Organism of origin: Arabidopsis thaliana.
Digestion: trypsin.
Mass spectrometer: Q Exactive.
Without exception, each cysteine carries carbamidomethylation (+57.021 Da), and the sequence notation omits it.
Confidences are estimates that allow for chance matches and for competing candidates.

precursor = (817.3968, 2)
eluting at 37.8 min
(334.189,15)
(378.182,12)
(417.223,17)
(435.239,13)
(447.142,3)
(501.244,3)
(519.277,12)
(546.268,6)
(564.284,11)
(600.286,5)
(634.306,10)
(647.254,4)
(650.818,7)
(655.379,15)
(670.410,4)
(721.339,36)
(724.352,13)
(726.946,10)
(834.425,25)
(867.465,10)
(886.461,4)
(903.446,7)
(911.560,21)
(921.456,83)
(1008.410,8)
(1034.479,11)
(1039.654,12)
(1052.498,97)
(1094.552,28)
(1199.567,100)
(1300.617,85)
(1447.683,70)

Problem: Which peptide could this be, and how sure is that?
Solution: SVFTFMSLSDDEKK (0.99)

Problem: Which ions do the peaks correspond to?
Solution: 519.277 is y4+, 634.306 is y5+, 721.339 is y6+, 834.425 is y7+, 921.456 is y8+, 1052.498 is y9+, 1199.567 is y10+, 600.286 is y10++, 1300.617 is y11+, 1447.683 is y12+, 724.352 is y12++, 903.446 is y8-H2O+, 1034.479 is y9-H2O+, 564.284 is b5-H2O+

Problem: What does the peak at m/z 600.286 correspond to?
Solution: Assignment for m/z 600.286: y10++, i.e. the last 10 residues (FMSLSDDEKK), charge 2+.